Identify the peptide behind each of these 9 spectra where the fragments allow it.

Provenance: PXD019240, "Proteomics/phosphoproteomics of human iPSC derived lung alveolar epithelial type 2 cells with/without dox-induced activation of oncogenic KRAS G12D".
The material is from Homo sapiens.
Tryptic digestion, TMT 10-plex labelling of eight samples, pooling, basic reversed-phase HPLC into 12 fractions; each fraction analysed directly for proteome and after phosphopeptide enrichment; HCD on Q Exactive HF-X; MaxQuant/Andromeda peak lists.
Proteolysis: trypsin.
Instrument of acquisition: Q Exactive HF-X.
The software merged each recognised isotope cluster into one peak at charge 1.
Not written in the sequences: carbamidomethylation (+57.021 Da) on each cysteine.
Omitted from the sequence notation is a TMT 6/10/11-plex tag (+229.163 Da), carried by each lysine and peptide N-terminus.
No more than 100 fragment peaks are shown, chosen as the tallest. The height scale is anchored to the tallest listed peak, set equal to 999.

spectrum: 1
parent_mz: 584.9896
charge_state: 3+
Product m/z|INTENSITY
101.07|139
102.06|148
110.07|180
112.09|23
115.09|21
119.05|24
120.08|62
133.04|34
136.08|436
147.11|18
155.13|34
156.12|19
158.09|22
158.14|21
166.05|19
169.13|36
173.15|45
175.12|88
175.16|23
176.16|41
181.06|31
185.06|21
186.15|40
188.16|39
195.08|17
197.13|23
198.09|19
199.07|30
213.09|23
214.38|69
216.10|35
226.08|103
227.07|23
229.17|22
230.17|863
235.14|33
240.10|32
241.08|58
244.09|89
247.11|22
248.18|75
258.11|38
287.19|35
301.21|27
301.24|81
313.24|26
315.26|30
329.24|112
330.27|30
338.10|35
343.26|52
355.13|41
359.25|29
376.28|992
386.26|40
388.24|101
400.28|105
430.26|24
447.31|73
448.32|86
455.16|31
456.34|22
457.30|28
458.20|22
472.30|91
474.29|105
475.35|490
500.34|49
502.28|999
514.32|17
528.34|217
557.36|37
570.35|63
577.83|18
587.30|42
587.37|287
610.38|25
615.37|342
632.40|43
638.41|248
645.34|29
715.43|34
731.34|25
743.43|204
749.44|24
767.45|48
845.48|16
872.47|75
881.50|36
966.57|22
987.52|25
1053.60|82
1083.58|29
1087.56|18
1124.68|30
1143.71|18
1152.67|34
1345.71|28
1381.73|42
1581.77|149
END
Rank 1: GTNIQENEYVK
Certainty: 99%
Chemical formula: C71[13C]8H127N17[15N]2O25
From protein: Protein pelota homolog (PELO, Q9BRX2)
Residues: 85-95
Assigned peaks: 502.28 -> b3, 376.28 -> y1, 230.17 -> whole tag, 475.35 -> y2, 136.08 -> Imm-Y, 615.37 -> b4, 587.37 -> a4, 638.41 -> y3, 743.43 -> b5, 102.06 -> Imm-E, 101.07 -> Imm-Q, 474.29 -> a3, 226.08 -> internal-EN-H2O, 388.24 -> b2, 244.09 -> internal-EN, 872.47 -> b6, 767.45 -> y4, 258.11 -> internal-QE, 881.50 -> y5, 287.19 -> b1, 216.10 -> internal-TN, 715.43 -> a5, 240.10 -> internal-QE-H2O, 359.25 -> y1-NH3, 749.44 -> y4-H2O, 198.09 -> internal-TN-H2O

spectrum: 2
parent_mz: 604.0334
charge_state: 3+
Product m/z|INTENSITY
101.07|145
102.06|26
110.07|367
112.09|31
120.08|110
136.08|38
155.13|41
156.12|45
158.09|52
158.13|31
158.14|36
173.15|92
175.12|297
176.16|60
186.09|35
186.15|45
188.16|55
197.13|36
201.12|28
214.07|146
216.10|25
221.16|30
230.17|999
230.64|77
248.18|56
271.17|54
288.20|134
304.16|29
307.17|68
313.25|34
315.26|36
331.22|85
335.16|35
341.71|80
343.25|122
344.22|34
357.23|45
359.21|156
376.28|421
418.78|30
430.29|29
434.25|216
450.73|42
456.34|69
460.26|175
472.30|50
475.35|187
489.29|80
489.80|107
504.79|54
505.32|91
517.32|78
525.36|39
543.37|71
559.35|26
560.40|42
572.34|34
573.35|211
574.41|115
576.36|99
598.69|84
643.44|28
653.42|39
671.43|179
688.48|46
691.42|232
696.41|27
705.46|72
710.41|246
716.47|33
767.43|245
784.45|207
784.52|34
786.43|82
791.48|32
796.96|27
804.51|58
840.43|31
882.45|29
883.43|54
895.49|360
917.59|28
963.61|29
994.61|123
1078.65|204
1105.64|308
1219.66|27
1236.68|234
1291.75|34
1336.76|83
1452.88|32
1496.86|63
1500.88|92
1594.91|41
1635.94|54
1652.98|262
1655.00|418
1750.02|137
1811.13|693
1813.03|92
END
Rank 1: EKFNQMVVK
Certainty: 99%
Chemical formula: C74[13C]12H143N16[15N]3O20S
From protein: Rho-associated protein kinase 1 (ROCK1, Q13464)
Residues: 1046-1054
Assigned peaks: 230.17 -> whole tag, 376.28 -> y1, 1105.64 -> b5, 1236.68 -> b6, 475.35 -> y2, 359.21 -> b1, 101.07 -> Imm-Q, 574.41 -> y3, 120.08 -> Imm-F, 331.22 -> a1, 489.29 -> b4(2+), 705.46 -> y4, 688.48 -> a2, 716.47 -> b2, 1219.66 -> b6-NH3, 102.06 -> Imm-E

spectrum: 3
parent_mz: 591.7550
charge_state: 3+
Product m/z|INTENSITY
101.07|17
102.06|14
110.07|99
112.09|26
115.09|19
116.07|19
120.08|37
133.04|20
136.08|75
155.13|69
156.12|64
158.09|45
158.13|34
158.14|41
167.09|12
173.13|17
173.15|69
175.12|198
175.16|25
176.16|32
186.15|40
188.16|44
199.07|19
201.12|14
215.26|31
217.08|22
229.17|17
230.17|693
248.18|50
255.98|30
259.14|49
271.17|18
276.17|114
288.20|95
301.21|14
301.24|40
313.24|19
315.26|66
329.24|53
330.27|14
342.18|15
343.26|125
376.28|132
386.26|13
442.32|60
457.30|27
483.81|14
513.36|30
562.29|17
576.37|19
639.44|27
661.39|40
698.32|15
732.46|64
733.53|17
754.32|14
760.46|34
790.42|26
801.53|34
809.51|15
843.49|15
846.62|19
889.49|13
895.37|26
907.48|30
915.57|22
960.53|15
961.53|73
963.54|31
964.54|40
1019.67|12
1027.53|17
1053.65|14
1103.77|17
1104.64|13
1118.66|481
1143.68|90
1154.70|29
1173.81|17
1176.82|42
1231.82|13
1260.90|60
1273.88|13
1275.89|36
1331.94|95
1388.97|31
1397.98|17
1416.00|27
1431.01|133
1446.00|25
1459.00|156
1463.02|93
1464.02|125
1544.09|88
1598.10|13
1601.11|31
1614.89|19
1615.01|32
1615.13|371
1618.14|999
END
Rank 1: LVAGKLKK
Certainty: 90%
Chemical formula: C72[13C]16H157N15[15N]4O17
From protein: Dolichyl-diphosphooligosaccharide--protein glycosyltransferase subunit 1 (RPN1, P04843)
Residues: 572-579
Assigned peaks: 230.17 -> whole tag, 1431.01 -> y7, 376.28 -> y1, 343.26 -> b1, 1331.94 -> y6, 315.26 -> a1, 442.32 -> b2, 1260.90 -> y5, 513.36 -> b3, 846.62 -> y3, 733.53 -> y2, 1397.98 -> b7

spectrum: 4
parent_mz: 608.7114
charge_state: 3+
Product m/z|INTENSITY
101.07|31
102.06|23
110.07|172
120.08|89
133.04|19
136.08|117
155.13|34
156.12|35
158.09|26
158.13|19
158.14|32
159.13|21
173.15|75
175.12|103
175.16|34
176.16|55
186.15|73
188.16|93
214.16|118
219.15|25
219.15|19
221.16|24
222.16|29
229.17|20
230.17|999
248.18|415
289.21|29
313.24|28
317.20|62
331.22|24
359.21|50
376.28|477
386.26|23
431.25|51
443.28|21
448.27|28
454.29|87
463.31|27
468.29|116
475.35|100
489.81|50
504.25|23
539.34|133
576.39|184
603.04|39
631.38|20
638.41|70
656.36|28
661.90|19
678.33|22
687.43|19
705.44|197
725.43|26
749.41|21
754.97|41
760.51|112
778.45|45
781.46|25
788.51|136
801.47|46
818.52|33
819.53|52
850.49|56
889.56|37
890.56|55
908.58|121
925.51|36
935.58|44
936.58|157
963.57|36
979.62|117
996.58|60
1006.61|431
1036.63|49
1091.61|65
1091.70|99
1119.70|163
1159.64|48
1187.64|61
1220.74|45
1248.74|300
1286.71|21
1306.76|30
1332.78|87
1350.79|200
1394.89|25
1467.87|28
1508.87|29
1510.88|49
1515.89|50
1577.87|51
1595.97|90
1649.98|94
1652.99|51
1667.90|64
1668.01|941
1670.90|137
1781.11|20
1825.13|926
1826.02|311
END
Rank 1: SNKFAIETVK
Certainty: 99%
Chemical formula: C75[13C]12H145N16[15N]3O22
From protein: Poly(A) RNA polymerase, mitochondrial (MTPAP, Q9NVV4)
Residues: 546-555
Assigned peaks: 230.17 -> whole tag, 376.28 -> y1, 1006.61 -> b5, 1248.74 -> b7, 705.44 -> y4, 576.39 -> y3, 1119.70 -> b6, 788.51 -> b3, 468.29 -> b4(2+), 760.51 -> a3, 475.35 -> y2, 1091.70 -> a6, 120.08 -> Imm-F, 317.20 -> b1, 431.25 -> b2, 1036.63 -> y7, 1220.74 -> a7, 935.58 -> b4, 889.56 -> y6, 818.52 -> y5, 289.21 -> a1, 102.06 -> Imm-E, 687.43 -> y4-H2O

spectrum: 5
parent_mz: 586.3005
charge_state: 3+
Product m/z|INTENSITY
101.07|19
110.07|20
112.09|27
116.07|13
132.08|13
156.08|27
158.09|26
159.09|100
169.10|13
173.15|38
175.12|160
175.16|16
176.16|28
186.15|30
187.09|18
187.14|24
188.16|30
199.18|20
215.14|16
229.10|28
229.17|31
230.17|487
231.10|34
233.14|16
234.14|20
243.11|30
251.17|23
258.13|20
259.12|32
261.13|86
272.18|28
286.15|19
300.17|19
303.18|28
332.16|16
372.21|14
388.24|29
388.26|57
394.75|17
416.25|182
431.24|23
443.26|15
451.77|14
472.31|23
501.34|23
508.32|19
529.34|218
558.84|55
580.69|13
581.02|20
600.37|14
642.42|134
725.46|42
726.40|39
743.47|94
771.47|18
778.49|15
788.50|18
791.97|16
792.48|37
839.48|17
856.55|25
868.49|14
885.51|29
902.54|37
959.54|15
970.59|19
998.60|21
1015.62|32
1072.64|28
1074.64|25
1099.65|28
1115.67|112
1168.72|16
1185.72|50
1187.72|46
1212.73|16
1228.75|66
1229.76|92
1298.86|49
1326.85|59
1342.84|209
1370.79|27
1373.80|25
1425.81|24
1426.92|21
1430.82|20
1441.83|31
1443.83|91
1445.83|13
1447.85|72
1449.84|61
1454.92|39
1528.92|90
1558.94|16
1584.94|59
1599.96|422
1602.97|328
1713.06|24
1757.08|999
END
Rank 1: ASPPSGLWSPAYASH
Certainty: 55%
Other possibilities: something else [45%]
Assigned peaks: 230.17 -> whole tag, 159.09 -> Imm-W, 726.40 -> b6, 243.11 -> y2, 388.24 -> b2, 156.08 -> y1, 110.07 -> Imm-H, 839.48 -> b7

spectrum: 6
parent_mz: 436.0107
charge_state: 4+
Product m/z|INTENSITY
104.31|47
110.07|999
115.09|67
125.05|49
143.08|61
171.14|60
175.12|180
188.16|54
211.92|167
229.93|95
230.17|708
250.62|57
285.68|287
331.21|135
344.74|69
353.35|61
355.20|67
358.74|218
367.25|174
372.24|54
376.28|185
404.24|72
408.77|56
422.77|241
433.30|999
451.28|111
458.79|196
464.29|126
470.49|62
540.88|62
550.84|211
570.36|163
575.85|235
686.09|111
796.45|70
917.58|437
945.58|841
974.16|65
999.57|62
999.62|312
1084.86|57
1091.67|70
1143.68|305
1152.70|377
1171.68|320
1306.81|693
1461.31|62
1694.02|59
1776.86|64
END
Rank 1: KEQTPEHGK
Certainty: 99%
Chemical formula: C68[13C]12H132N17[15N]3O22
From protein: Ribosomal L1 domain-containing protein 1 (RSL1D1, O76021)
Residues: 337-345
Assigned peaks: 110.07 -> Imm-H, 433.30 -> y2, 945.58 -> b4, 230.17 -> whole tag, 917.58 -> a4, 1171.68 -> b6, 1143.68 -> a6, 285.68 -> y3(2+), 422.77 -> b3(2+), 358.74 -> b2(2+), 376.28 -> y1, 570.36 -> y3, 464.29 -> b4-H2O(2+), 796.45 -> y5

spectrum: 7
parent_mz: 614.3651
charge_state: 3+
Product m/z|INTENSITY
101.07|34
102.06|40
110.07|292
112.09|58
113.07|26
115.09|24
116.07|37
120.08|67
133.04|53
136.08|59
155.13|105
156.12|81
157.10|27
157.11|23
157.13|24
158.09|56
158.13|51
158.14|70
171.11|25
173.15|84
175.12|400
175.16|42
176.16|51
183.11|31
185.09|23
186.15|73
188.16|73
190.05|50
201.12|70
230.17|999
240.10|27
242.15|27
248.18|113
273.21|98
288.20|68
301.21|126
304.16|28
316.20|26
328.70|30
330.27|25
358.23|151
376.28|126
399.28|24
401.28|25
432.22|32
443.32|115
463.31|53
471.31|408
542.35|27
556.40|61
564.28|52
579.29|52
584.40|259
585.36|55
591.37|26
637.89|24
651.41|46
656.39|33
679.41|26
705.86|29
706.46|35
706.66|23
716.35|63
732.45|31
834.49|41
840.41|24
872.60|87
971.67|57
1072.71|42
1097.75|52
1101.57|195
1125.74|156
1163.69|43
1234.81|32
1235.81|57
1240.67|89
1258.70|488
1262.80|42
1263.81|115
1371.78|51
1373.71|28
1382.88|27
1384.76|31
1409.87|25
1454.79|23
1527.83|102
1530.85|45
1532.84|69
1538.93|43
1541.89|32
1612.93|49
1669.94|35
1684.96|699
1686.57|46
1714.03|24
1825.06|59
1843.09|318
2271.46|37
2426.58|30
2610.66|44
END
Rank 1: AGLIPSKHFQER
Certainty: 99%
Chemical formula: C78[13C]8H139N21[15N]2O21
From protein: MAGUK p55 subfamily member 7 (MPP7, Q5T2T1)
Residues: 285-296
Assigned peaks: 230.17 -> whole tag, 471.31 -> b3, 175.12 -> y1, 110.07 -> Imm-H, 584.40 -> b4, 1125.74 -> b7, 358.23 -> b2, 301.21 -> b1, 443.32 -> a3, 273.21 -> a1, 1240.67 -> y8-NH3, 120.08 -> Imm-F, 716.35 -> y5, 556.40 -> a4, 112.09 -> Imm-R-NH3, 158.09 -> y1-NH3, 579.29 -> y4, 1097.75 -> a7, 1262.80 -> b8, 102.06 -> Imm-E, 101.07 -> Imm-Q, 1234.81 -> a8, 432.22 -> y3, 304.16 -> y2, 542.35 -> internal-PSK, 679.41 -> internal-PSKH, 1409.87 -> b9, 157.11 -> y1-H2O

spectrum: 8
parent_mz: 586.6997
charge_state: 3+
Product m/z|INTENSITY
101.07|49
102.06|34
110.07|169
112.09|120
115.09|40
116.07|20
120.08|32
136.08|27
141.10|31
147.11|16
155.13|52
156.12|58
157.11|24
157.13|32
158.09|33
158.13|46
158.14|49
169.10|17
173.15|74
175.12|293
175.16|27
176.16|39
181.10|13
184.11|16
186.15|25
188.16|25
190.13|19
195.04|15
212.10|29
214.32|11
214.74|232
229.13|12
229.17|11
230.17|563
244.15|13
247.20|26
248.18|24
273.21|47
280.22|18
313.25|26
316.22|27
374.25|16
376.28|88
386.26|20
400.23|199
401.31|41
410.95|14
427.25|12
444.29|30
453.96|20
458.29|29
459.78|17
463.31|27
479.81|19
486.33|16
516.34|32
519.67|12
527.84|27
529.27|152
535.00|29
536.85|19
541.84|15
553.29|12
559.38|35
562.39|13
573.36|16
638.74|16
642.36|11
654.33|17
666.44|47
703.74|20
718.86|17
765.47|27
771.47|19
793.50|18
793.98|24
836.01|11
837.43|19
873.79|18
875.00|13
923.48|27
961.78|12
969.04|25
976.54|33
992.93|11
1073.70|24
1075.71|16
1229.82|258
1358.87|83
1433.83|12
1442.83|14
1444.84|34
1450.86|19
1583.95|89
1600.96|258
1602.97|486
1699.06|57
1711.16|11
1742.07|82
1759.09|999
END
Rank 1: AKVKDEPQR
Certainty: 85%
Other possibilities: something else [15%]
Chemical formula: C69[13C]12H139N18[15N]3O21
Assigned peaks: 230.17 -> whole tag, 175.12 -> y1, 1229.82 -> b5, 400.23 -> y3, 529.27 -> y4, 112.09 -> Imm-R-NH3, 1358.87 -> b6, 101.07 -> Imm-Q, 273.21 -> a1, 102.06 -> Imm-E, 158.09 -> y1-NH3, 157.11 -> y1-H2O

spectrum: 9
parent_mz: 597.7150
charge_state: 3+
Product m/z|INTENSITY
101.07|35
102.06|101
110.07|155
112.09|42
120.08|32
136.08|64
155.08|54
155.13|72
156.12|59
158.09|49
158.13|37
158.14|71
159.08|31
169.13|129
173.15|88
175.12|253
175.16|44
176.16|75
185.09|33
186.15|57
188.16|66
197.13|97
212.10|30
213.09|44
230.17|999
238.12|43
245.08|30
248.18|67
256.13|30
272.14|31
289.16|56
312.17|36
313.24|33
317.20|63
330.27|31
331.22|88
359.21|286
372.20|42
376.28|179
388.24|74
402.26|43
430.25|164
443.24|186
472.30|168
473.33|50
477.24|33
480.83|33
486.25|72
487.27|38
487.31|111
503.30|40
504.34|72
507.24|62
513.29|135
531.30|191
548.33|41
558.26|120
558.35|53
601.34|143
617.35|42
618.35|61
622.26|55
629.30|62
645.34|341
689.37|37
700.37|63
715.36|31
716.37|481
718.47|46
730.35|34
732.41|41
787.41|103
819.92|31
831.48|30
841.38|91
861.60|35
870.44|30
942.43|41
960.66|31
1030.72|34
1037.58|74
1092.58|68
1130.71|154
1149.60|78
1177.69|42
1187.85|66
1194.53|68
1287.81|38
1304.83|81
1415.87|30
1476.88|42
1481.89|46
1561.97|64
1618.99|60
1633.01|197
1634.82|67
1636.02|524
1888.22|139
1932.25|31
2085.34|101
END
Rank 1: SAVASSVVKQK
Certainty: 90%
Chemical formula: C71[13C]12H146N17[15N]3O22
From protein: Histone deacetylase 7 (HDAC7, Q8WUI4)
Residues: 78-88
Assigned peaks: 230.17 -> whole tag, 376.28 -> y1, 487.31 -> b3, 1304.83 -> y8, 388.24 -> b2, 504.34 -> y2, 317.20 -> b1, 558.35 -> b4, 732.41 -> b6, 1287.81 -> b9, 101.07 -> Imm-Q, 861.60 -> y3, 480.83 -> y4(2+), 960.66 -> y4, 831.48 -> b7, 1415.87 -> b10